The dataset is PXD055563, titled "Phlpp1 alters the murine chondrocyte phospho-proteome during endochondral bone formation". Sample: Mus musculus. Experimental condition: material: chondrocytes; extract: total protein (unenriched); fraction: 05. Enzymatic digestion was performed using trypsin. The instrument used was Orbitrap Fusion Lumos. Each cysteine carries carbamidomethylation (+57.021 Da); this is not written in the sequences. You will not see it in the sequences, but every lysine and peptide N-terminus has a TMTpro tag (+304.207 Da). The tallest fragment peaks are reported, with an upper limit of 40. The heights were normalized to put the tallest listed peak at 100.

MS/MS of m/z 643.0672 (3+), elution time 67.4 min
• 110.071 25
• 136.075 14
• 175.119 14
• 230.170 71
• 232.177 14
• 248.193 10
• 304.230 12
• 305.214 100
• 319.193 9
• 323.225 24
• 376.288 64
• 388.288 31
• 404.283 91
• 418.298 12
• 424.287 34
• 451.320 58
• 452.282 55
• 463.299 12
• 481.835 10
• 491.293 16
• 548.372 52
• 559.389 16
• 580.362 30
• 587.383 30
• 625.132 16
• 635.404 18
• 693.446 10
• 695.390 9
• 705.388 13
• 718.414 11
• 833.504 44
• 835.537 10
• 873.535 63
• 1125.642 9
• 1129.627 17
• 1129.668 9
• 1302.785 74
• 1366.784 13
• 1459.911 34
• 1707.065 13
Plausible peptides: {"VPGKPM[Oxidation]IEK": "98%"}
Modified residues: oxidation on M6
Chemical formula: C69[13C]21H154N14[15N]6O22S
Theoretical neutral mass: 1926.1794 Da
Explained intensity: 41%
Cleavages seen: 4 of 8
From protein: Transport and Golgi organization protein 1 homolog (Mia3, Q8BI84)
Annotated peaks: 305.214 (tag ion), 376.288 (a1), 404.283 (b1), 451.320 (y1), 580.362 (y2), 587.383 (PGK internal), 693.446 (y3), 873.535 (y5-CH4SO), 1459.911 (y8-CH4SO)